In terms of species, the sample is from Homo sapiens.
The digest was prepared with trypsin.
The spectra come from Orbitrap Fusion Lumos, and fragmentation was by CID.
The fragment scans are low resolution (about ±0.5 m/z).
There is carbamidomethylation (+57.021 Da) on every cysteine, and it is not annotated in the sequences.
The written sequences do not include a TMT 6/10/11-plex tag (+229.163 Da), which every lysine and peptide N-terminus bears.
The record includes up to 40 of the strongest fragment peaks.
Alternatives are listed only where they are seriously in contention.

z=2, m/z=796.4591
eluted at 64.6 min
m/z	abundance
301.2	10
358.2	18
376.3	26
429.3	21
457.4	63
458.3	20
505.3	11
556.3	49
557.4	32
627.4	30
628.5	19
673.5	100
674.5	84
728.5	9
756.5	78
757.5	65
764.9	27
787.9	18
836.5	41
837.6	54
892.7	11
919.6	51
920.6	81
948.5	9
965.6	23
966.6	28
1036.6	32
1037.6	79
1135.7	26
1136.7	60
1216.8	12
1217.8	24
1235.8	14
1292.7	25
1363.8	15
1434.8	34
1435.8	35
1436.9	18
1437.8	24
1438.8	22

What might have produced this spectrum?
AGVVAEYPAEK
ID confidence: 0.99

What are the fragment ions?
376.3 = y1, 505.3 = y2, 673.5 = y4, 836.5 = y5, 965.6 = y6, 1036.6 = y7, 1135.7 = y8, 301.2 = b1, 358.2 = b2, 457.4 = b3, 556.3 = b4, 627.4 = b5, 756.5 = b6, 919.6 = b7, 948.5 = y6-NH3, 1217.8 = y9-NH3, 429.3 = a3, 728.5 = a6, 1216.8 = b10 or y9-H2O, 458.3 = b3 iso1